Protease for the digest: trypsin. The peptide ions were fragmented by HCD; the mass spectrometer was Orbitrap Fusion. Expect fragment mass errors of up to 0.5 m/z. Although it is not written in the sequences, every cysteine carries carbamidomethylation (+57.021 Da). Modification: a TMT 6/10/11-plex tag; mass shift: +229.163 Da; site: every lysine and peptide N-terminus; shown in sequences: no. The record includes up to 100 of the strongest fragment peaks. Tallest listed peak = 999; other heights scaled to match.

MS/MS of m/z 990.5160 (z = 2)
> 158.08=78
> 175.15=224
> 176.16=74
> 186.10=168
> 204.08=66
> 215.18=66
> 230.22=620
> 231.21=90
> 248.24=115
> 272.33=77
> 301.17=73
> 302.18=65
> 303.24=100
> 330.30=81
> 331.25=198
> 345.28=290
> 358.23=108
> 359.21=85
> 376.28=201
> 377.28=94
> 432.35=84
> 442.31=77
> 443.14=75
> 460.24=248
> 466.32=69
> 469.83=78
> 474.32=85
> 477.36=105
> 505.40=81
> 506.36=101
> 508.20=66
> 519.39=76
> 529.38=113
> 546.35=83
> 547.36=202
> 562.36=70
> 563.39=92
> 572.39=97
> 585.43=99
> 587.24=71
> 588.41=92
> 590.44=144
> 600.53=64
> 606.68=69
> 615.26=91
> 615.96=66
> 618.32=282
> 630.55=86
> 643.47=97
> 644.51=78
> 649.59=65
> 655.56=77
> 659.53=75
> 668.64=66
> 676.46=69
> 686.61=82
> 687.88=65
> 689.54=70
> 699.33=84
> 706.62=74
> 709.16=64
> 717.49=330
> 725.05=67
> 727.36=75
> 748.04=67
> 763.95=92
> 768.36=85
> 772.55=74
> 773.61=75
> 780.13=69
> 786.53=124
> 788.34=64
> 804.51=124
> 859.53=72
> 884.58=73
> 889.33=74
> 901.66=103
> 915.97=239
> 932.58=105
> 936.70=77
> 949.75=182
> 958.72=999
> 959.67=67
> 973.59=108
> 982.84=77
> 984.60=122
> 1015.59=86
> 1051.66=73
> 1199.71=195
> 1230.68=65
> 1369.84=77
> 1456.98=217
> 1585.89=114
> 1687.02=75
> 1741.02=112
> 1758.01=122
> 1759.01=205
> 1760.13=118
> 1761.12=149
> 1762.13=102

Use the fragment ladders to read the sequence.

Precursor at m/z 990.5160 and 2+, hence neutral mass 1979.017 Da.

y series, read from the C-terminus, beginning at water plus a proton (19.018):
y1 175.15: +156.13 = R
y3 345.28: +170.13 = a gap consistent with A + V, or G + L/I
y4 474.32: +129.04 = E
y5 587.24: +112.92 = L/I
y6 686.61: +99.37 = V
y7 773.61: +87.00 = S
y8 901.66: +128.05 = Q
From the last y ion to the intact peptide (MH+): 1078.36 = residues not identified by this step

b series, read from the N-terminus, starting from a proton (1.007):
b1 331.25: +330.24 = T with the terminal +229.16
b2 460.24: +128.99 = E
b3 547.36: +87.12 = S
b4 618.32: +70.96 = A
b5 717.49: +99.17 = V
b6 804.51: +87.02 = S
b7 932.58: +128.07 = Q

Across the two ladders, b 932.58 to the complement of y 901.66: 146.79 = a gap consistent with F, or M(+15.99)

These singly charged ions give only part of the sequence: TESAVSQ[gap 146.79]QSVLE[gap 170.13]R. Mass does not tell L from I, so L stands for either.

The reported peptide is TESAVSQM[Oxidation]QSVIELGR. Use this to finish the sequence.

146.79 Da is M[Oxidation], whose residues add up to 147.035.
170.13 Da is LG, whose residues add up to 170.106.
Whole peptide: calculated 1979.020 Da, measured 1979.017.

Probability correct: 99%
Ion assignments: 175.15 (y1), 345.28 (y3), 474.32 (y4), 587.24 (y5), 686.61 (y6), 773.61 (y7), 901.66 (y8), 331.25 (b1), 460.24 (b2), 547.36 (b3), 618.32 (b4), 717.49 (b5), 804.51 (b6), 932.58 (b7), 158.08 (y1-NH3), 215.18 (y2-NH3), 884.58 (y8-NH3), 442.31 (b2-H2O), 529.38 (b3-H2O), 786.53 (b6-H2O), 303.24 (a1), 432.35 (a2), 519.39 (a3), 590.44 (a4), 689.54 (a5), 1051.66 (a8)